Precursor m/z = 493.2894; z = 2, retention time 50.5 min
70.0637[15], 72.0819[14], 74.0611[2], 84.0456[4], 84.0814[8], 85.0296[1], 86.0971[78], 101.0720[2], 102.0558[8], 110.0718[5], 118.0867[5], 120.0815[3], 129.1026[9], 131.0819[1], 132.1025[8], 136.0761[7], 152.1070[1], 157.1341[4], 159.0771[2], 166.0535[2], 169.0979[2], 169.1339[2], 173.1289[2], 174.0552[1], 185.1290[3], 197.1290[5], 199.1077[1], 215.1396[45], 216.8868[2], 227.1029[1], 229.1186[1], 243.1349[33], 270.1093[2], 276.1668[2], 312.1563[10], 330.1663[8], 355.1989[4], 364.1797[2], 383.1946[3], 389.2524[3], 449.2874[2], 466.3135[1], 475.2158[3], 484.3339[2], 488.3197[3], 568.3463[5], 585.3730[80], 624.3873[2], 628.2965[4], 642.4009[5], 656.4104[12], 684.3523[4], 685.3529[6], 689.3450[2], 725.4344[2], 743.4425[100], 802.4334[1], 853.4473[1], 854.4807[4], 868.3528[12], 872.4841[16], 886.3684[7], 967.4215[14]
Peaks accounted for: y7 at 743.4425 | y5 at 585.3730 | imm. L/I at 86.0971 | a2 at 215.1396 | b2 at 243.1349 | y8 at 872.4841 | imm. P at 70.0637 | imm. V at 72.0819 | y6 at 656.4104 | b3-H2O at 312.1563 | b3 at 330.1663 | y1-H2O at 102.0558 | y5-NH3 at 568.3463 | int. PV at 197.1290 | imm. E-H2O at 84.0456 | y8-H2O at 854.4807 | int. SAPV at 355.1989 | y3 at 389.2524 | b4-H2O at 383.1946 | y4 at 488.3197 | int. PV-CO at 169.1339 | y2 at 276.1668 | imm. T at 74.0611 | y7-H2O at 725.4344 | int. AP at 169.0979 | int. SA at 159.0771 | int. SA-CO at 131.0819 | int. PVLR at 466.3135
Candidates:
1. LESAPVLRT: very strong, 99%
Formula: C43H76N12O14
Monoisotopic mass: 984.5604 Da
Precursor error: +3.9 ppm
Source protein: Cation-independent mannose-6-phosphate receptor (IGF2R, P11717)
Location: 591-599
Species: Homo sapiens
Residues whose order the peaks leave open: R8-T9

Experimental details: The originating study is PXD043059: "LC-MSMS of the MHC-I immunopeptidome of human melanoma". Source organism: Homo sapiens. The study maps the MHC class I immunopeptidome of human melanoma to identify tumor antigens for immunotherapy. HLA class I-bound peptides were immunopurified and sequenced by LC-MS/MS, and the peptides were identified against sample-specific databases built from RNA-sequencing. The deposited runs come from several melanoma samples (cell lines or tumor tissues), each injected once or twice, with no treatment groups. Recorded for this sample: extract: MHC class I immunoprecipitated peptides. The peptides were measured without protease digestion. Measurements were performed with orbitrap as the instrument.